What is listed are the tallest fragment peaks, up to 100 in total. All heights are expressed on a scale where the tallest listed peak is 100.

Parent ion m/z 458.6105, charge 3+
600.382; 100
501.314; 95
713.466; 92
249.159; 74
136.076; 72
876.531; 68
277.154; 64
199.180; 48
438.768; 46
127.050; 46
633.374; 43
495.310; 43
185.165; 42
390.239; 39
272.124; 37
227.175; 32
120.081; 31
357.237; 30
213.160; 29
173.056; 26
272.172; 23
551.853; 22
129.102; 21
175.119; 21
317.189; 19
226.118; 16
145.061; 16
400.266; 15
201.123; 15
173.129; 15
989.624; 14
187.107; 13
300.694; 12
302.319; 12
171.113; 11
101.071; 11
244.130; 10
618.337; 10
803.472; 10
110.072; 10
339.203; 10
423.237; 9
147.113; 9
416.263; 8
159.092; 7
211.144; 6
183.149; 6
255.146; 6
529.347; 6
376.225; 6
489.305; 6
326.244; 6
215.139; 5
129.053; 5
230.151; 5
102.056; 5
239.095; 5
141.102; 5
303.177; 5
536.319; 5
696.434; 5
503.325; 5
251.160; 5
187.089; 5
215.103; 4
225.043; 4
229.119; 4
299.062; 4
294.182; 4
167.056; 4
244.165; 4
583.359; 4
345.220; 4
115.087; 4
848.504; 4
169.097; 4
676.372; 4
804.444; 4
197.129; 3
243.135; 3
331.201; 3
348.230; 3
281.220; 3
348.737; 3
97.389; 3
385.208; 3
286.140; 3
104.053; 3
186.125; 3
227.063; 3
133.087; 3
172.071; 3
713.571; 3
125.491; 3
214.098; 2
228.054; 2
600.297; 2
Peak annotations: y1 175.119; y2 272.172; y3 400.266; y4 501.314; y4²⁺ 251.160; y5 600.382; y5²⁺ 300.694; y6 713.466; y6²⁺ 357.237; y7 876.531; y7²⁺ 438.768; y8²⁺ 495.310; y9²⁺ 551.853; b2 173.056; b3 272.124; b4 385.208; y2-NH3 255.146; y5-NH3 583.359; y6-NH3 696.434; y6-H2O²⁺ 348.230; a2 145.061; a3 244.130; VT-CO internal 173.129; VL-CO internal 185.165; DV-CO internal 187.107; LL-CO internal 199.180; VT internal 201.123; VL internal 213.160; DV internal 215.103; LL internal 227.175; TK internal 230.151; LY-CO internal 249.159; LY internal 277.154; VLL internal 326.244; YLV internal 376.225; LLY internal 390.239; VLLY internal 489.305; LLYL internal 503.325; imm. Y 136.076
Proposed peptides:
  GDVLLYLVTKPR (confidence 99%)
Backbone bonds with an ion: 10 of 11
Observed mass: 1372.810 Da

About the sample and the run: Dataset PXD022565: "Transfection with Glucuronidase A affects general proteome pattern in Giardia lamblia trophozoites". The sample is from Giardia duodenalis assemblage B. The sample: strain: WBC6; material: trophozoites; genotype: wild type (untransfected); medium: modified TYI-S-33. Protease for the digest: trypsin. Instrument used: Q Exactive HF. Fragmentation used: HCD.